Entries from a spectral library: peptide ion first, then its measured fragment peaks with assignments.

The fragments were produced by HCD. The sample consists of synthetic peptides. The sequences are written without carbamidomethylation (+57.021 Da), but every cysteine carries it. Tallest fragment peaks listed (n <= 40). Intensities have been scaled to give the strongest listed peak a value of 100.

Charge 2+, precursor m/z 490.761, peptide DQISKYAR
- ion 129.1023: 10
- ion 133.0610: 7
- ion 147.1121: 4
- ion 175.1187: 5 (y1)
- ion 185.1647: 5
- ion 213.1589: 4
- ion 226.0811: 4 (b2-H2O)
- ion 227.0663: 7 (b2-NH3)
- ion 244.0928: 66 (b2)
- ion 246.1561: 3 (y2)
- ion 357.1774: 15 (b3)
- ion 369.2197: 16 (y6^2)
- ion 409.2198: 12 (y3)
- ion 416.7246: 7
- ion 424.2480: 7
- ion 424.7369: 15 (y7-NH3^2)
- ion 433.2482: 53 (y7^2)
- ion 436.7249: 11
- ion 437.2177: 13
- ion 438.7341: 4
- ion 444.2063: 6 (b4)
- ion 448.2403: 7
- ion 451.2451: 4
- ion 460.2473: 4
- ion 462.2406: 9
- ion 472.7459: 5
- ion 473.2470: 10
- ion 476.2430: 3
- ion 481.2372: 41
- ion 481.7541: 51 (p-H2O^2)
- ion 482.2487: 100 (p-NH3^2)
- ion 485.2455: 3
- ion 486.7524: 4
- ion 537.3159: 10 (y4)
- ion 624.3464: 62 (y5)
- ion 737.4312: 40 (y6)
- ion 739.3610: 3
- ion 767.3004: 5
- ion 809.3916: 4
- ion 852.4441: 4
Reliability: 99%

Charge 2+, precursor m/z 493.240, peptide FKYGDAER
- ion 120.0810: 5 (immonium F)
- ion 129.1024: 63
- ion 175.1192: 3 (y1)
- ion 231.1494: 6
- ion 259.1442: 3 (b2-NH3)
- ion 276.1708: 37 (b2)
- ion 320.1606: 3
- ion 375.1990: 7 (y3)
- ion 411.1931: 2 (y7-NH3^2)
- ion 419.7065: 26 (y7^2)
- ion 421.2233: 2 (b3-H2O)
- ion 439.2343: 9 (b3)
- ion 441.1938: 2
- ion 475.7224: 2
- ion 484.2375: 2 (p-H2O^2)
- ion 484.2573: 1
- ion 484.7274: 4 (p-NH3^2)
- ion 490.2263: 2 (y4)
- ion 547.2476: 24 (y5)
- ion 611.2829: 2 (b5)
- ion 710.3109: 100 (y6)
- ion 838.4073: 1 (y7)
Reliability: 99%